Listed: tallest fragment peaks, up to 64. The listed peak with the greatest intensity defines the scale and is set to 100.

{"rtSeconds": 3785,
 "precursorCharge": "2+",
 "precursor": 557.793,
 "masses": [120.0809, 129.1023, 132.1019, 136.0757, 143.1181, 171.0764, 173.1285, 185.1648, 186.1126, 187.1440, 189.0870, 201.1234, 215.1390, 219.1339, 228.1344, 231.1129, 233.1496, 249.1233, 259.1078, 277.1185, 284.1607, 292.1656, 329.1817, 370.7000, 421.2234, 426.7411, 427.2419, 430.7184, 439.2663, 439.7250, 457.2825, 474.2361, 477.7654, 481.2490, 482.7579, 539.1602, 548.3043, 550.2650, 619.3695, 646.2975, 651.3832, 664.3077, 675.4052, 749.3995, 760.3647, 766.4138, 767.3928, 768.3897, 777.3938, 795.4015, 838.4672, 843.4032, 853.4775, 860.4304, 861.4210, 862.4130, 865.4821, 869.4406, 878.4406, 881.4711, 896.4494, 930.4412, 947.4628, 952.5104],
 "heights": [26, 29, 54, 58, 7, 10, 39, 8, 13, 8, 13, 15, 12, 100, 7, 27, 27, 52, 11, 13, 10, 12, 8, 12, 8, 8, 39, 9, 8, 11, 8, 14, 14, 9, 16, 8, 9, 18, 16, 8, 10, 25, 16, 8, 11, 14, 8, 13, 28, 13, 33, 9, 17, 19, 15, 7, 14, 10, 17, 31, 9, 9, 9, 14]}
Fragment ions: 120.0809 Imm-F | 132.1019 y1 | 136.0757 Imm-Y | 171.0764 internal-TS-H2O | 187.1440 internal-LT-CO | 189.0870 internal-TS | 201.1234 y2-H2O | 215.1390 internal-LT | 219.1339 y2 | 228.1344 internal-NL | 249.1233 a2 | 259.1078 b2-H2O | 277.1185 b2 | 292.1656 internal-YK | 329.1817 internal-NLT | 439.7250 b7-H2O(2+) | 550.2650 b4-H2O | 664.3077 b5-H2O | 675.4052 y6 | 777.3938 b6-H2O | 795.4015 b6 | 838.4672 y7 | 878.4406 b7-H2O | 896.4494 b7
ID: EFYKNLTSI
ID confidence: 99%
Elemental formula: C52H79N11O16; Theoretical neutral mass: 1113.5706 Da; Backbone bonds with an ion: 5 of 8; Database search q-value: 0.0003

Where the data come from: The sample analysed here came from Homo sapiens. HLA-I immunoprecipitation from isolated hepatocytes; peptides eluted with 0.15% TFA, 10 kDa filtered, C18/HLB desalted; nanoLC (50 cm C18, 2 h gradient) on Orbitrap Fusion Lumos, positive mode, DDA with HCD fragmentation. Sample conditions: extract: HLA-I bound peptides (immunoprecipitation). A protease was not used on the sample before the peptides were measured. Fragment spectra were generated by HCD and measured on Orbitrap Fusion Lumos.